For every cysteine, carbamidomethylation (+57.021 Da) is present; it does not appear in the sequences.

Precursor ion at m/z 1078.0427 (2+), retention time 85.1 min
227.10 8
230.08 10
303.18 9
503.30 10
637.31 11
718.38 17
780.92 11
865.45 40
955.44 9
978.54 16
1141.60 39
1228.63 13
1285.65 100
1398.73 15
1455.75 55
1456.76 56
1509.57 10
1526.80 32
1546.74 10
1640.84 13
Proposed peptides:
#1 IANDTNAGLGSYIFTNSIQR	0.99
Modifications: none | Calculated monoisotopic mass: 2154.0705 Da | Bonds covered: 12 of 19 | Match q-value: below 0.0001 | Protein match: Succinate-semialdehyde dehydrogenase (KK1_014481, A0A151SW95) | Organism: Cajanus cajan | Precursor neutral mass: 2154.071 Da | Order not fixed by the main ion series: I1-T5, T15-N16, S17-I18, Q19-R20
Ions assigned:
| m/z | ion |
|---|---|
| 303.18 | y2 |
| 503.30 | y4 |
| 718.38 | y6 |
| 865.45 | y7 |
| 978.54 | y8 |
| 1141.60 | y9 |
| 1228.63 | y10 |
| 1285.65 | y11 |
| 1398.73 | y12 |
| 1455.75 | y13 |
| 1526.80 | y14 |
| 1640.84 | y15 |
| 230.08 | internal ND |
| 1456.76 | y13 iso1 |

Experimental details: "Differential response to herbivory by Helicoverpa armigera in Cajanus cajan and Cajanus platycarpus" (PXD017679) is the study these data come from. Species: Cajanus cajan. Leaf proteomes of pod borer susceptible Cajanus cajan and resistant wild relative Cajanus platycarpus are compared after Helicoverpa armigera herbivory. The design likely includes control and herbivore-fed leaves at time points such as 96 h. Sample details: material: leaf. Digestion was done with trypsin. Tandem mass spectra were obtained on Q Exactive HF.